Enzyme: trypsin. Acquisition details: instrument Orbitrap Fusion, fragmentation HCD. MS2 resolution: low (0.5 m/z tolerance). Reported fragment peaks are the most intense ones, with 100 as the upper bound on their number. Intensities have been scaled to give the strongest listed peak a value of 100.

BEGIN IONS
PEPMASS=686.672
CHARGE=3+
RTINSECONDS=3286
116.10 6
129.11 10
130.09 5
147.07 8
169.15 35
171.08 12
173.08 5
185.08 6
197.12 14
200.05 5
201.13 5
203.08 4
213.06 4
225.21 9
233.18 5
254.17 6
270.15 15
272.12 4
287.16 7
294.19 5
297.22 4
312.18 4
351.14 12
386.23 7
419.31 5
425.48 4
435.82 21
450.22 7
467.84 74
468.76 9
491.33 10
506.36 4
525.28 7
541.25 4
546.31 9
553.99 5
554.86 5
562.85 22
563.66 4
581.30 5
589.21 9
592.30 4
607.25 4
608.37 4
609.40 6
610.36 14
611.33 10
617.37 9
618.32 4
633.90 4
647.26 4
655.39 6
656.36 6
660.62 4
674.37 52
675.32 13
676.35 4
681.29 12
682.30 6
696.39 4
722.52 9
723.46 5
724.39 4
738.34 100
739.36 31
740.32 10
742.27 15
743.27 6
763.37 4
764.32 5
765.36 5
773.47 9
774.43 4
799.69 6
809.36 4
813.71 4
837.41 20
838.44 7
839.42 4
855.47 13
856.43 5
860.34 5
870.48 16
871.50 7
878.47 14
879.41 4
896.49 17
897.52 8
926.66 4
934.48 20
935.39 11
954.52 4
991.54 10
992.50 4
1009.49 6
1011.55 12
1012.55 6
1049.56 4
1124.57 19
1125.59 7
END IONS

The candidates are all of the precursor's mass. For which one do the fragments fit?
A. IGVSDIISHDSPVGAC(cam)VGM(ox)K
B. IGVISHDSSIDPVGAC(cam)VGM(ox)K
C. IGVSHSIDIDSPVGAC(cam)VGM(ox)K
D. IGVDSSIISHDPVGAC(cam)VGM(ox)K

Option B, IGVISHDSSIDPVGAC(cam)VGM(ox)K.

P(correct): 0.99
Marked peaks: y(1)-H2O+ = 129.11; y(1)+ = 147.07; b(2)+ = 171.08; b(3)+ = 270.15; y(2)+ = 294.19; y(3)+ = 351.14; y(4)+ = 450.22; y(9)++ = 467.84; y(10)++ = 525.28; b(11)++ = 562.85; y(5)-H2O+ = 592.30; y(5)+ = 610.36; y(6)+ = 681.29; y(6)+ iso1 = 682.30; b(7)+ = 722.52; b(7)+ iso1 = 723.46; y(7)+ = 738.34; y(7)+ iso1 = 739.36; b(8)+ = 809.36; y(8)+ = 837.41; b(9)-H2O+ = 878.47; b(9)-H2O+ iso1 = 879.41; b(9)+ = 896.49; b(9)+ iso1 = 897.52; y(9)+ = 934.48; y(9)+ iso1 = 935.39; b(10)-H2O+ = 991.54; b(10)-H2O+ iso1 = 992.50; b(10)+ = 1009.49; y(10)+ = 1049.56; b(11)+ = 1124.57; b(11)+ iso1 = 1125.59